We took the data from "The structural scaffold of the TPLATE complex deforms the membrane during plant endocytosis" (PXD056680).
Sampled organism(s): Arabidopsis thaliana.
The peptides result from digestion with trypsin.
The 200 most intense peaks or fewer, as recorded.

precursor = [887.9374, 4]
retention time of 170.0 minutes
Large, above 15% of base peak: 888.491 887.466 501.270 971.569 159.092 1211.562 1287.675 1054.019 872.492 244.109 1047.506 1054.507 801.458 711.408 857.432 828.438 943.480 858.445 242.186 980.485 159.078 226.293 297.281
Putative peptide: GWLETLMALIGEQFDEADEIC[+57.0215]GVVASVRPQSK
How sure: 60%
Could also be: anything else (40%)
Neutral mass: 3547.720 Da
Interpreted peaks: 801.458 y7, 872.492 y8, 971.569 y9, 1287.675 y12, 980.485 y18^2, 1054.019 y19^2, 244.109 b2, 159.078 internal AS, 159.092 imm W